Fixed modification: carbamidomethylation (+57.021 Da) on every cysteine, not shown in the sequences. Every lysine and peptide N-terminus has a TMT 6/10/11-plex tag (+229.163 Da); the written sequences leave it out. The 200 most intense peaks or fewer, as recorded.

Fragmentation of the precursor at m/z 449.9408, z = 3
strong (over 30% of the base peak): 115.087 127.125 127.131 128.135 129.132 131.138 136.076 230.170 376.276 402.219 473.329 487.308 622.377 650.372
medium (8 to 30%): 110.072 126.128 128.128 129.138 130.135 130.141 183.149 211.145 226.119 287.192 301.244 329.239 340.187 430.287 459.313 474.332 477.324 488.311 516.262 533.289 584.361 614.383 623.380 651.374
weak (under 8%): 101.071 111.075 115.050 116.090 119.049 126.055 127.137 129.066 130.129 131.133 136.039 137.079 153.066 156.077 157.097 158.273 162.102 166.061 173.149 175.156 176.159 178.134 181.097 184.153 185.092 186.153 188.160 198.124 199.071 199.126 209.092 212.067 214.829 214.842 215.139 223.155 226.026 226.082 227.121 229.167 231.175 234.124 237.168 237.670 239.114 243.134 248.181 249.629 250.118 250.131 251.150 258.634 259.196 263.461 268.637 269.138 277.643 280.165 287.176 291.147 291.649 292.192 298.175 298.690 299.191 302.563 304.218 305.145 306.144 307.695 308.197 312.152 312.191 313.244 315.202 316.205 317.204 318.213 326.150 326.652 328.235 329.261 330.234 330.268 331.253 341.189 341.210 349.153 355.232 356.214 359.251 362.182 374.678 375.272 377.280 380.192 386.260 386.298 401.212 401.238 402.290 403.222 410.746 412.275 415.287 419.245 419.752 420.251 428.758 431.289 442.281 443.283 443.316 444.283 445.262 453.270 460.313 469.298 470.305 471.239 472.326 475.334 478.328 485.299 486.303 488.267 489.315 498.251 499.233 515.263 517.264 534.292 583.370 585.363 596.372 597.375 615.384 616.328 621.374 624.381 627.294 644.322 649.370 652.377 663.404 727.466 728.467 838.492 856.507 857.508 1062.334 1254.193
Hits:
- VTGYPQPK, probability 98%
PTMs: only the fixed ones; Elemental formula: C57[13C]8H104N12[15N]2O16; Monoisotopic mass: 1346.7964 Da; Precursor error: +3.1 ppm; Share of listed intensity explained: 68%; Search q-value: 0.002; From protein: Titin (Ttn, A2ASS6); Protein positions: 1870-1877; Organism: Mus musculus; Observed mass: 1346.801 Da; Stretches of unproven order: P5-Q6
What each peak is:
  101.071 immonium Q
  126.128 reporter
  127.125 reporter
  127.131 reporter
  127.137 reporter
  128.128 reporter
  128.135 reporter
  129.132 reporter
  129.138 reporter
  130.129 reporter
  130.135 reporter
  130.141 reporter
  131.133 reporter
  131.138 reporter
  136.076 immonium Y
  137.079 immonium Y 13C
  198.124 internal PQ-CO
  199.126 internal PQ-CO 13C
  226.119 internal PQ
  227.121 internal PQ 13C
  230.170 cleaved tag
  231.175 cleaved tag 13C
  237.168 y_2++
  237.670 y_2++ 13C
  301.244 a_1
  329.239 b_1
  341.210 y_4-NH3++
  359.251 y_1-NH3
  376.276 y_1
  377.280 y_1 13C
  402.290 a_2
  412.275 b_2-H2O
  430.287 b_2
  431.289 b_2 13C
  459.313 a_3
  460.313 a_3 13C
  469.298 b_3-H2O
  470.305 b_3-H2O 13C
  473.329 y_2
  474.332 y_2 13C
  475.334 y_2 13C2
  487.308 b_3
  488.311 b_3 13C
  489.315 b_3 13C2
  584.361 y_3-NH3
  585.363 y_3-NH3 13C
  622.377 a_4
  623.380 a_4 13C
  624.381 a_4 13C2
  650.372 b_4
  651.374 b_4 13C
  652.377 b_4 13C2
Likely also present: GDNQSPIELHTK, charge 4, m/z 450.00; its peaks: b_2 402.219, y_2 477.324, b_3 516.262, y_3 614.383, b_4 644.322, y_4 727.466, y_5 856.507

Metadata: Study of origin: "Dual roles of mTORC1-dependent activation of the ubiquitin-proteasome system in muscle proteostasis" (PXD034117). Species sampled: Mus musculus. Recorded for this sample: material: skeletal muscle. Enzyme: trypsin. Mass spectrometer: Q Exactive HF.